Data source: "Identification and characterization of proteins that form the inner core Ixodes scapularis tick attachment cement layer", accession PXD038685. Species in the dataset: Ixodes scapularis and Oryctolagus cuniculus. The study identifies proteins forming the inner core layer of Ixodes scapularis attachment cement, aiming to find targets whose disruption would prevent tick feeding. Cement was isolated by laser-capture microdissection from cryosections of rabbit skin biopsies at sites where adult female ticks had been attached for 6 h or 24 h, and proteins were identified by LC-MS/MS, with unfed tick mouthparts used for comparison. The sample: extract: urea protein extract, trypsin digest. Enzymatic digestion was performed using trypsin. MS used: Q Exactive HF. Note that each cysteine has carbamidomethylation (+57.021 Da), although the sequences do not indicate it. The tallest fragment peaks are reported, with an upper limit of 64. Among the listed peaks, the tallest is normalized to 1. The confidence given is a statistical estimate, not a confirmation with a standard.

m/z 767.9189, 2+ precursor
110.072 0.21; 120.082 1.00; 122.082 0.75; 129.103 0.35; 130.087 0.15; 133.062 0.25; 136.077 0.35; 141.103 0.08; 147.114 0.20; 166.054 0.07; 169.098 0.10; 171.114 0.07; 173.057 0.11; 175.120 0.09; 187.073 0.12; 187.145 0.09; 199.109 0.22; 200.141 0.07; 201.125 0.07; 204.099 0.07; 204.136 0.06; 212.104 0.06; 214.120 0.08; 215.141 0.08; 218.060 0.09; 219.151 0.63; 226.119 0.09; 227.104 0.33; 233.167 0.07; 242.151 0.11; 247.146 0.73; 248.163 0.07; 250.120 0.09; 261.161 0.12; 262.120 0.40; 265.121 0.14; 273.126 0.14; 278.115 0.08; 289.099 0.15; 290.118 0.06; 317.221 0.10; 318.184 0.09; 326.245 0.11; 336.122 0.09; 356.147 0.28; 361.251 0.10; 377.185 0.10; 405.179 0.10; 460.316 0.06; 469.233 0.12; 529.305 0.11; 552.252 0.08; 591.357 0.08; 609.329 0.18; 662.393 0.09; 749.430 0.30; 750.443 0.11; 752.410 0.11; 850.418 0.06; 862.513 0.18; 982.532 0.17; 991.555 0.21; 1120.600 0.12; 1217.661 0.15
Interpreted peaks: {"120.08": "imm(F)", "129.10": "y_1-H2O", "130.09": "y_1-NH3", "147.11": "y_1", "219.15": "a_2", "247.15": "b_2", "248.16": "y_2", "290.12": "int(SAM)", "318.18": "b_3", "356.15": "int(PEE)", "361.25": "y_3", "460.32": "y_4", "469.23": "int(PEEI)", "591.36": "y_5", "609.33": "y_11 2+", "662.39": "y_6", "749.43": "y_7", "862.51": "y_8", "991.56": "y_9", "1120.60": "y_10", "1217.66": "y_11"}
ID: VFAPEEISAMVLTK (confidence 99%)
Theoretical neutral mass: 1533.8113 Da
Matched intensity: 46%
Cleavages seen: 12 of 13
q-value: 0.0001
Measured neutral mass: 1533.823 Da